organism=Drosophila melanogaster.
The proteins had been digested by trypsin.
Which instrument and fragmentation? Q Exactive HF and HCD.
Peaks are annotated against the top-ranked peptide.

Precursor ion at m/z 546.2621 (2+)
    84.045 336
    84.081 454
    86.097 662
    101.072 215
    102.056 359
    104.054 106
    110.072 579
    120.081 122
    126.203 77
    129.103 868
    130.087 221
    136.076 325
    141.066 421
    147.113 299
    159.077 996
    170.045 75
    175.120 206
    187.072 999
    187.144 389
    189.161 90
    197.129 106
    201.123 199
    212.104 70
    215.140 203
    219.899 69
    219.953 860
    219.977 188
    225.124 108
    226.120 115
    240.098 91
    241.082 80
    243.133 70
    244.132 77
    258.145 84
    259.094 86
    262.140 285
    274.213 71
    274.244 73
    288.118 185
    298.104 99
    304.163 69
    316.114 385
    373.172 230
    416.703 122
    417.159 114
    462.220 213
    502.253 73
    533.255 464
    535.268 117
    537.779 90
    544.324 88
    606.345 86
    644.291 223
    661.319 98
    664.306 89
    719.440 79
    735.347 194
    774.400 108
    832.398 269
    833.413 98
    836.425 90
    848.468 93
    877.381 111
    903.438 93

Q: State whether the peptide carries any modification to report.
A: Yes; carbamidomethylation on C9.

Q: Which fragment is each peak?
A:
ion	m/z
y1	175.120
y4	535.268
y5	664.306
y6	735.347
y7	832.398
y7^2	416.703
b2	159.077
b2-H2O	141.066
imm(E-H2O)	84.045
imm(L/I)	86.097
imm(E)	102.056

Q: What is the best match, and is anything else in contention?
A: SATPAEISC(cam)R [0.99]

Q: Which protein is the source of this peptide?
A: Lamin-B receptor (LBR, Q8MLV1), residues 291 to 300.

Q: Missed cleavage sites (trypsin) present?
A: Count: 0.